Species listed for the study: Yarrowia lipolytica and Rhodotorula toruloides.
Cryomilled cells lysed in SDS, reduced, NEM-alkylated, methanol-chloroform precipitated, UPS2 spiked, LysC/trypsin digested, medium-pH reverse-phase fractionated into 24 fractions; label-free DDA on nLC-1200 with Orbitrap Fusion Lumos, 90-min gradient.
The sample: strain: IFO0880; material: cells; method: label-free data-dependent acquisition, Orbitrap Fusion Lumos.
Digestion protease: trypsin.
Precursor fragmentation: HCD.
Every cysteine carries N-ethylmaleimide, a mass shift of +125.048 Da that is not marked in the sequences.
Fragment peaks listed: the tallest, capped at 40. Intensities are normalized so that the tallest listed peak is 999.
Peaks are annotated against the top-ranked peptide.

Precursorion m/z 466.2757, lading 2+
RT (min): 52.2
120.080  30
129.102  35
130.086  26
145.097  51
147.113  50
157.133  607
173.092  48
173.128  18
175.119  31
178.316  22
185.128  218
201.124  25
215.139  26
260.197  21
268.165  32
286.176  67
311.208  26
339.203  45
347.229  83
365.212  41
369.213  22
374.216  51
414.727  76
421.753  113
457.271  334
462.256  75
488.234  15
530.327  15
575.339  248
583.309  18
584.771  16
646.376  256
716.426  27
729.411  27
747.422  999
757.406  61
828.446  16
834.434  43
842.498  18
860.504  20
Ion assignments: 129.102 [y1-H2O]; 130.086 [y1-NH3]; 145.097 [TA-CO internal]; 147.113 [y1]; 157.133 [a2]; 173.092 [TA internal]; 173.128 [SL-CO internal]; 185.128 [b2]; 201.124 [SL internal]; 215.139 [LT internal]; 260.197 [y2]; 268.165 [b3-H2O]; 286.176 [b3]; 339.203 [b4-H2O]; 347.229 [y3]; 365.212 [y7-H2O²⁺]; 374.216 [y7²⁺]; 421.753 [y8-H2O²⁺]; 457.271 [precursor-H2O²⁺]; 462.256 [y4]; 575.339 [y5]; 646.376 [y6]; 729.411 [y7-H2O]; 747.422 [y7]; 842.498 [y8-H2O]; 860.504 [y8]
Proposed peptide: ALTALDSLK (firm)
Mass error: -1.9 ppm; Bond coverage: 8 of 8; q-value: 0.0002; Termini: one end was not made by the enzyme; Residues whose order the peaks leave open: none